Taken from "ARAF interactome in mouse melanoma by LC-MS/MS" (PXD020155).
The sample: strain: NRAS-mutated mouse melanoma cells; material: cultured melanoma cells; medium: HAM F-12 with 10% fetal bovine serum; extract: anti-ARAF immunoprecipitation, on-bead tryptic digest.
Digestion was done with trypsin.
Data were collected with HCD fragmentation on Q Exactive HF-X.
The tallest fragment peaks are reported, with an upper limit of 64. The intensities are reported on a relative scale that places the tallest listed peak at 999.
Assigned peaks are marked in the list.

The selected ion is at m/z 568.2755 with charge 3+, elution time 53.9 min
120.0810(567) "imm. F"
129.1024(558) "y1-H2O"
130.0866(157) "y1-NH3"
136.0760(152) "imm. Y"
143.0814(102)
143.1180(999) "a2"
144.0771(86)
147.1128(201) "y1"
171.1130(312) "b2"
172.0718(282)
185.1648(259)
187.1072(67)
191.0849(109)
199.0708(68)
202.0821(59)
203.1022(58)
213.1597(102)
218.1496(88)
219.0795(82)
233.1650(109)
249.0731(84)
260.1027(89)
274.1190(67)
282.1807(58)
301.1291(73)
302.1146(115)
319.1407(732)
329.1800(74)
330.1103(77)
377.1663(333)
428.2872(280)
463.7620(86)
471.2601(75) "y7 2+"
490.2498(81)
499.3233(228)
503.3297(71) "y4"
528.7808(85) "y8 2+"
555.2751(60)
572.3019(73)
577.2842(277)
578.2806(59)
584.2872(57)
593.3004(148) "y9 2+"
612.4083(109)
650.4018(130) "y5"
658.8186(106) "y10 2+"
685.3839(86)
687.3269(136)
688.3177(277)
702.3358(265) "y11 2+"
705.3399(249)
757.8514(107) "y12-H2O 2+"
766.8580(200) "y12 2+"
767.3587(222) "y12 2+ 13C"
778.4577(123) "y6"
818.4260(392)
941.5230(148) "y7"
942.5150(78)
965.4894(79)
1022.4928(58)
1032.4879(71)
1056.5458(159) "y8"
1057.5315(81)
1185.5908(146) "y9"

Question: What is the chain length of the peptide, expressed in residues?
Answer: Residue count: 14.

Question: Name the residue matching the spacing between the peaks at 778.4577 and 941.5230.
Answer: For a gap of 163.0653, the match is tyrosine (Y), with residue mass 163.0633.

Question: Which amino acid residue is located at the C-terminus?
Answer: Lysine, i.e. K.

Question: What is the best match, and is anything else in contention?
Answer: GLESMEDYQFRTVK
Confidence in the match: 99%

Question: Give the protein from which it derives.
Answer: Myeloid cell nuclear differentiation antigen-like protein (Mndal, D0QMC3), residues 12 to 25 (not unique: other genes encoding it, 1).